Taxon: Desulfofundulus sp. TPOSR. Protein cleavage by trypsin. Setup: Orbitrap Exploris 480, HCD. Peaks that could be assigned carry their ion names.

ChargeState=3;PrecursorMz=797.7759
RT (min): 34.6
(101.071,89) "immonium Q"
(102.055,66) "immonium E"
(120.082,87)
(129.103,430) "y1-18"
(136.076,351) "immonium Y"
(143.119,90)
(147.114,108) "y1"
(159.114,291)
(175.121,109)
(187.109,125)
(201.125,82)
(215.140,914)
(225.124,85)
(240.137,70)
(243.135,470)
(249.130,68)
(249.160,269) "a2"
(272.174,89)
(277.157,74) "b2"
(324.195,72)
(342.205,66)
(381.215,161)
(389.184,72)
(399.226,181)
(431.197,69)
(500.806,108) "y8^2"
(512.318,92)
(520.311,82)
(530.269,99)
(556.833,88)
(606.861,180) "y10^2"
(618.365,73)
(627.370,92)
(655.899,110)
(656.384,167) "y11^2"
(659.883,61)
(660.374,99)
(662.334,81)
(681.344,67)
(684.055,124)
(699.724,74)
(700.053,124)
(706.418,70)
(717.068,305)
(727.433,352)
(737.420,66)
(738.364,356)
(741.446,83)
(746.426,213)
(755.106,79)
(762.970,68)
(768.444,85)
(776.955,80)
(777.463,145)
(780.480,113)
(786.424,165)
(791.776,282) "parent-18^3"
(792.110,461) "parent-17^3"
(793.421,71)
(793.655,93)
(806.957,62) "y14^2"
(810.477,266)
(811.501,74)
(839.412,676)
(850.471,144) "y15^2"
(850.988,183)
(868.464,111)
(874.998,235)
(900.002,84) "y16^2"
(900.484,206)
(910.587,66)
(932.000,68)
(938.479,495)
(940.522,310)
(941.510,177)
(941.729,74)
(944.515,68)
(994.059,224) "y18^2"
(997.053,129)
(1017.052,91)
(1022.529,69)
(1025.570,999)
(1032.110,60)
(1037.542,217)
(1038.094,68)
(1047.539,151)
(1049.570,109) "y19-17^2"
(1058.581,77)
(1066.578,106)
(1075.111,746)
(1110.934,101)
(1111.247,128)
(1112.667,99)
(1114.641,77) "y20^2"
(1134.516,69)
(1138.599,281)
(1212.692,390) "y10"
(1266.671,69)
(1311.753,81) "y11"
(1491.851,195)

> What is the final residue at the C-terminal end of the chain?
K, that is, lysine.

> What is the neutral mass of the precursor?
2390.306 Da, obtained as 3 × (m/z − 1.00728).

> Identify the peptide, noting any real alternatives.
YLQTSVSGMIVPDDIVERLKK (almost certain, 99%)

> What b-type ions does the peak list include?
b2.

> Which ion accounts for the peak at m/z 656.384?
m/z 656.384: y11^2, the last 11 residues (VPDDIVERLKK), charge 2+.